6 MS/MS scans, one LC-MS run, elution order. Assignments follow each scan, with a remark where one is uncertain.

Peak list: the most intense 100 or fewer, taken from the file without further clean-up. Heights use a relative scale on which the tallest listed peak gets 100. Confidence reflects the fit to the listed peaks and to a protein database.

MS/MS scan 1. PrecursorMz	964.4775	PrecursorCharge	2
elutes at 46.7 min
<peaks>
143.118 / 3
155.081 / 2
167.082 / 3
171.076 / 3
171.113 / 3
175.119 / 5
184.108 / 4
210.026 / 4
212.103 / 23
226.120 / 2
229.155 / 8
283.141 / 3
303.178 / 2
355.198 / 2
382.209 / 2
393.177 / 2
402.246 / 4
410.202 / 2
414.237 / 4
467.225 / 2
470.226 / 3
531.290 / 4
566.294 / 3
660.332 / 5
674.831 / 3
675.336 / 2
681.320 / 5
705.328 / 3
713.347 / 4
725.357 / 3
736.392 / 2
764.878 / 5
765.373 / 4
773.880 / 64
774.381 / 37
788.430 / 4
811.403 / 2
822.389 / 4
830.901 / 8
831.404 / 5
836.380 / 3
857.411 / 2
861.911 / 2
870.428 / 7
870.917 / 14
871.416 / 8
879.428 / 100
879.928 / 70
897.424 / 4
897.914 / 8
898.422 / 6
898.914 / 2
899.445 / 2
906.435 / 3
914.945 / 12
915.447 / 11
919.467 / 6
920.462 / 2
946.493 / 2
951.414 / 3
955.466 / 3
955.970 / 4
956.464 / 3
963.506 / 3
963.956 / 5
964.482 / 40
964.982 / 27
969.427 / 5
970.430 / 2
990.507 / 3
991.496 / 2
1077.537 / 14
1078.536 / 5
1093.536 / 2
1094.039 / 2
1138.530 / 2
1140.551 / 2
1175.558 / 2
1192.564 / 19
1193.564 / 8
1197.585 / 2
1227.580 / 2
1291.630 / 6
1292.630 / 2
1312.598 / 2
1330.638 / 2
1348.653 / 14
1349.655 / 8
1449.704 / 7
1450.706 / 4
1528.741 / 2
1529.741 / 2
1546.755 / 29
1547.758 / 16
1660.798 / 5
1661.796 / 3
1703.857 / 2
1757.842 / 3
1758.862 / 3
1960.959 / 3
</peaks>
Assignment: VAPNPTGVDSAMKEEVQR 0.99
Mods: none | Bond coverage: 17 of 17 | Protein match: Epidermal growth factor-like protein 7 (EGFL7, Q9UHF1) | Residues: 185-202 | Taxon: Homo sapiens | Measured neutral mass: 1926.940 Da
Fragment matches: a(2) 143.118, b(2) 171.113, y(1) 175.119, internal-PN-CO 184.108, internal-PN 212.103, internal-APN 283.141, y(2) 303.178, internal-PTGV 355.198, b(4) 382.209, y(3) 402.246, internal-PNPT 410.202, internal-PNPTG 467.225, internal-PTGVD 470.226, y(4) 531.290, internal-PNPTGV 566.294, y(5) 660.332, y(12)++ 674.831, y(12)++ iso1 675.336, y(13)++ 725.357, b(8) 736.392, y(14)-H2O++ 764.878, y(14)++ 773.880, y(14)++ iso1 774.381, y(6) 788.430, y(15)-NH3++ 822.389, y(15)++ 830.901, y(15)++ iso1 831.404, y(16)-H2O++ 870.428, y(16)-NH3++ 870.917, y(16)-NH3++ iso1 871.416, y(16)++ 879.428, y(16)++ iso1 879.928, y(17)-NH3++ 906.435, y(17)++ 914.945, y(17)++ iso1 915.447, y(7) 919.467, y(7) iso1 920.462, p-NH3++ 955.970, p-NH3++ iso1 956.464, p++ 964.482, p++ iso1 964.982, y(8) 990.507, y(9) 1077.537, y(9) iso1 1078.536, y(10) 1192.564, y(10) iso1 1193.564, y(11) 1291.630, y(11) iso1 1292.630, y(12)-H2O 1330.638, y(12) 1348.653, y(12) iso1 1349.655, y(13) 1449.704, y(13) iso1 1450.706, y(14)-H2O 1528.741, y(14)-H2O iso1 1529.741, y(14) 1546.755, y(14) iso1 1547.758, y(15) 1660.798, y(15) iso1 1661.796, y(16) 1757.842

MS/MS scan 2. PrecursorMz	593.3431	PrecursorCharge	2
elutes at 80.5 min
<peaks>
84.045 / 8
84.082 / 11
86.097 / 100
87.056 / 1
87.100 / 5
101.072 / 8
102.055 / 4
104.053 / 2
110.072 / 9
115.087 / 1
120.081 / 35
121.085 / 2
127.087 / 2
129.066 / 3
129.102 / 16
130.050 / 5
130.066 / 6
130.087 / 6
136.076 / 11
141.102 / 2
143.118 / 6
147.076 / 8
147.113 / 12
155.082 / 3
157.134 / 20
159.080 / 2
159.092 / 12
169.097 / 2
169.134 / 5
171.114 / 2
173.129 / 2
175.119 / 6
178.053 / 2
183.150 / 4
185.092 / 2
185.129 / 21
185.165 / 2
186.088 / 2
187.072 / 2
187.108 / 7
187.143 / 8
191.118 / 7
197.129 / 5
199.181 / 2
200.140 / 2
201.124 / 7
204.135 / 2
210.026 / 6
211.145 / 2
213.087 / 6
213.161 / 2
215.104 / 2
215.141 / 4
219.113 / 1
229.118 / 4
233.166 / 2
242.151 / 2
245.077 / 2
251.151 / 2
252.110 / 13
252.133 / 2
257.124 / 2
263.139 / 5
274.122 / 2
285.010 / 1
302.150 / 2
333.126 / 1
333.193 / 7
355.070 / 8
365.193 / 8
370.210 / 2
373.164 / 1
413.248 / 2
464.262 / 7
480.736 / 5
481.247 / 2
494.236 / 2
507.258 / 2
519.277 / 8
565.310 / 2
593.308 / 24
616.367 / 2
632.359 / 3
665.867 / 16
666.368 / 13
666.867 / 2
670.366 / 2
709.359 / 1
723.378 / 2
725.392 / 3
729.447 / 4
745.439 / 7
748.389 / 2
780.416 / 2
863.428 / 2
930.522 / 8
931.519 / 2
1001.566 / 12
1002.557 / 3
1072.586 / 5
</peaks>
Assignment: LAAGQLLWWK 0.99
Mods: none | Bond coverage: 8 of 9 | Protein match: WD repeat- and FYVE domain-containing protein 4 (WDFY4, Q6ZS81) | Residues: 121-130 | Taxon: Homo sapiens | Measured neutral mass: 1184.672 Da
Fragment matches: Q-NH3 immonium 84.045, K-NH3 immonium 84.082, L/I immonium 86.097, L/I immonium iso1 87.100, Q immonium 101.072, y(1)-H2O 129.102, y(1)-NH3 130.087, y(1) 147.113, a(2) 157.134, W immonium 159.092, b(2) 185.129, internal-AGQ 257.124, y(2) 333.193, internal-AGQL 370.210, y(3) 519.277, y(4) 632.359, y(5) 745.439, y(7) 930.522, y(7) iso1 931.519, y(8) 1001.566, y(9) 1072.586

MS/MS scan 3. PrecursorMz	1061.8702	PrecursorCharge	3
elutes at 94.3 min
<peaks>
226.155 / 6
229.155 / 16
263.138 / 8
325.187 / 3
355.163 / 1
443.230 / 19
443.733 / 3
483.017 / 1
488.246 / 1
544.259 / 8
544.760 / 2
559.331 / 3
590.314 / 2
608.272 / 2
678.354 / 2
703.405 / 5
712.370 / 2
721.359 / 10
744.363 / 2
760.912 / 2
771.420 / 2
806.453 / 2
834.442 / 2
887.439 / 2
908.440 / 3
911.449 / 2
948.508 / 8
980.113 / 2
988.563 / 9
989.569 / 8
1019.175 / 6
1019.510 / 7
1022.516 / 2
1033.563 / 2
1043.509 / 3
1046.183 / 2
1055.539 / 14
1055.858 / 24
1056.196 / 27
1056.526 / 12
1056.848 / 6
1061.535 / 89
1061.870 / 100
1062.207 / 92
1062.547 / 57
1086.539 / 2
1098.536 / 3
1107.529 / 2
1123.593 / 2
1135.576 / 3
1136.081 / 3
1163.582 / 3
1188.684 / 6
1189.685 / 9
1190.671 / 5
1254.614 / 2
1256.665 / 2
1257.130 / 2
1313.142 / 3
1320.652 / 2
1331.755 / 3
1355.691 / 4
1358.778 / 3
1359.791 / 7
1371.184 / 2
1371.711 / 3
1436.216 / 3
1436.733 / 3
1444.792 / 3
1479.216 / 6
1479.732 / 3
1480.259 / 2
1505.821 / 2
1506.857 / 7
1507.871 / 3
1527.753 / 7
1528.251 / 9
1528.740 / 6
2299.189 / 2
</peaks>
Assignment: KPSETQELVQQVLSLATQDSDNPDLRDR as its M+1 isotope 0.90
Mods: none | Bond coverage: 10 of 27 | Protein match: AP-2 complex subunit beta (AP2B1, P63010) | Residues: 495-522 | Taxon: Homo sapiens | Measured neutral mass: 3182.589 Da (M+1 peak)
Fragment matches: b(2) 226.155, b(5)-H2O++ 263.138, y(7)++ 443.230, y(7)++ iso1 443.733, y(9)++ 544.259, y(9)++ iso1 544.760, y(4) 559.331, y(6) 771.420, y(16)++ 908.440, p-H2O+++ 1055.539, p-NH3+++ 1055.858, p-NH3+++ iso1 1056.196, p-NH3+++ iso2 1056.526, p+++ 1061.535, p+++ iso1 1061.870, p+++ iso2 1062.207, p+++ iso3 1062.547, y(20)++ 1135.576, y(20)++ iso1 1136.081, y(23)++ 1320.652, y(24)++ 1371.184, y(26)++ 1479.216, y(27)++ 1527.753, y(27)++ iso1 1528.251, y(27)++ iso2 1528.740

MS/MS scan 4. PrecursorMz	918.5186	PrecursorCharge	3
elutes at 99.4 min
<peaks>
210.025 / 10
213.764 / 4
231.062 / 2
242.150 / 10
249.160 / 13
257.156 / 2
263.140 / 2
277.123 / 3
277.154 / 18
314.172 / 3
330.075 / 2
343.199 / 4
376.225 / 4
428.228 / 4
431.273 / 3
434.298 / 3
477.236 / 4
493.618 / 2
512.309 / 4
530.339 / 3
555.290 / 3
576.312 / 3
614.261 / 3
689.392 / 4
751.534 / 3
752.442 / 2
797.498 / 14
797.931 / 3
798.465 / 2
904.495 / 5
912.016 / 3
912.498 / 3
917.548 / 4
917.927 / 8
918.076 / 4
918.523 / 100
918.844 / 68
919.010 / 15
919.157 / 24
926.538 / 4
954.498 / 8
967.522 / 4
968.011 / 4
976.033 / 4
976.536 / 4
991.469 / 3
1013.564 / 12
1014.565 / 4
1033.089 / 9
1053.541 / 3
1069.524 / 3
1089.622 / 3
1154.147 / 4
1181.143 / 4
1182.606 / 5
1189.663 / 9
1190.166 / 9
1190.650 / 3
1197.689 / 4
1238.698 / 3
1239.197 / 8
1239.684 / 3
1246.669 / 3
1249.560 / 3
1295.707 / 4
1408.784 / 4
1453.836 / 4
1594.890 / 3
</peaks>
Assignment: IYVAELIQ[Deamidated]QLQQQALSEPAVVQKR 0.45; else IYVAELIQQ[Deamidated]LQQQALSEPAVVQKR 0.15; else IYVAELIQQLQ[Deamidated]QQALSEPAVVQKR 0.15; else IYVAELIQQLQQQ[Deamidated]ALSEPAVVQKR 0.05; else anything else 0.20
The doubt is over which residue is modified.
Protein match: Large ribosomal subunit protein bL28m (MRPL28, Q13084) | Residues: 229-252 | Taxon: Homo sapiens | Measured neutral mass: 2752.534 Da
Fragment matches (top candidate): internal-QL 242.150, a(2) 249.160, y(4)-NH3++ 257.156, internal-YV 263.140, b(2) 277.154, internal-AEL 314.172, b(3) 376.225, y(3) 431.273, y(4) 530.339, b(5) 576.312, b(6) 689.392, y(7) 797.498, y(16)++ 912.016, p-H2O+++ 912.498, y(8) 926.538, y(17)-H2O++ 967.522, y(17)-NH3++ 968.011, y(9) 1013.564, y(9) iso1 1014.565, y(18)++ 1033.089, y(19)++ 1089.622, y(20)++ 1154.147, y(21)-NH3++ 1181.143, y(21)++ 1189.663, y(21)++ iso1 1190.166, y(11) 1197.689, y(22)++ 1239.197, y(13) 1453.836

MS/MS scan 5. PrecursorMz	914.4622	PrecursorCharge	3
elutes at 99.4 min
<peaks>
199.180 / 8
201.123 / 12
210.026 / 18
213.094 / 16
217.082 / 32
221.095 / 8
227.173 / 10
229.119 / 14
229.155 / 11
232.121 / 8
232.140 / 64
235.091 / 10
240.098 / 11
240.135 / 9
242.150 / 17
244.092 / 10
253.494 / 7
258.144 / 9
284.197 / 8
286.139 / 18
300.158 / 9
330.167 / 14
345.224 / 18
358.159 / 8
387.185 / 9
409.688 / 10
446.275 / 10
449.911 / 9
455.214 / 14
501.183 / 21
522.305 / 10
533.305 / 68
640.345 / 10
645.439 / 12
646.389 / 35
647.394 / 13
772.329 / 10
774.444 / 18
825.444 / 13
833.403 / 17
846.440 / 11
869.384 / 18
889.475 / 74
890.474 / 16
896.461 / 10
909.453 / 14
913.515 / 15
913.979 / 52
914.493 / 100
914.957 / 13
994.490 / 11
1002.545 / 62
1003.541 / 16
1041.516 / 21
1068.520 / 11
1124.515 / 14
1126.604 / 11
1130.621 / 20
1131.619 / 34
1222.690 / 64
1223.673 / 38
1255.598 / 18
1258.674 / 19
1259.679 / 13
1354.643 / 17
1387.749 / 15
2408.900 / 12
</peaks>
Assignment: DGLEDPLEDTGLVQQQLDQLSTIGR as its M+1 isotope 0.90
Mods: none | Bond coverage: 13 of 24 | Protein match: Exportin-7 (XPO7, Q9UIA9) | Residues: 427-451 | Taxon: Homo sapiens | Measured neutral mass: 2740.365 Da (M+1 peak)
Fragment matches: internal-LS 201.123, internal-DT 217.082, internal-LD 229.119, y(2) 232.140, internal-QL 242.150, internal-DQ 244.092, a(3) 258.144, b(3) 286.139, internal-GLE 300.158, y(3) 345.224, internal-LED 358.159, internal-DTGL 387.185, y(4) 446.275, internal-LEDP 455.214, y(5) 533.305, y(6) 646.389, y(6) iso1 647.394, y(7) 774.444, b(8) 869.384, y(8) 889.475, y(8) iso1 890.474, y(9) 1002.545, y(9) iso1 1003.541, y(10) 1130.621, y(10) iso1 1131.619, y(11) 1258.674, y(11) iso1 1259.679, b(13) 1354.643

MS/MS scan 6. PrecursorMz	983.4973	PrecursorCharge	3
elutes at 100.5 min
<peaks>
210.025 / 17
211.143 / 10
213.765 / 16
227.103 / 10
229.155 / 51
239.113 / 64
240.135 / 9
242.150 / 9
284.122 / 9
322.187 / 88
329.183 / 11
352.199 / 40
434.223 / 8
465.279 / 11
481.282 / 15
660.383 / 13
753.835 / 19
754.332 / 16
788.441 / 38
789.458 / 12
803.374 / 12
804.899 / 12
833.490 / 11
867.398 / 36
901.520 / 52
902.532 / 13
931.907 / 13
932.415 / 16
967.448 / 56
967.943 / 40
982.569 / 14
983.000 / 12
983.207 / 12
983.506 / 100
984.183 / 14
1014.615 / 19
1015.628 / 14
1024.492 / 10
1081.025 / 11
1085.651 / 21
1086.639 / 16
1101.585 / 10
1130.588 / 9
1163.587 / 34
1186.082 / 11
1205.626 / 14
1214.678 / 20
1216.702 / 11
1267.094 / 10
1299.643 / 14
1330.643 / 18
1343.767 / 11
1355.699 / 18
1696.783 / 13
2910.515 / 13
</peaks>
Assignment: THLLSAAQGHMDEDVQEALLQIIQMR as its M+1 isotope 0.90
Mods: none | Bond coverage: 12 of 25 | Protein match: Uveal autoantigen with coiled-coil domains and ankyrin repeats (UACA, Q9BZF9) | Residues: 1386-1411 | Taxon: Homo sapiens | Measured neutral mass: 2947.470 Da (M+1 peak)
Fragment matches: b(2) 239.113, internal-LQ 242.150, y(5)-NH3++ 322.187, b(3) 352.199, y(3) 434.223, b(4) 465.279, y(5) 660.383, b(14)++ 753.835, b(14)++ iso1 754.332, y(6) 788.441, b(15)++ 803.374, b(16)++ 867.398, y(7) 901.520, b(17)++ 931.907, b(17)++ iso1 932.415, b(18)++ 967.448, b(18)++ iso1 967.943, y(8) 1014.615, y(8) iso1 1015.628, y(9) 1085.651, y(10) 1214.678

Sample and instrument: In terms of species, the sample is from Homo sapiens. Conditions of this sample: material: lung tissue; clinical group: lung adenocarcinoma tumor; method: nanoLC-MS/MS, Q Exactive Plus, data-dependent, label-free. Cleaved with trypsin. Peptides were fragmented with HCD.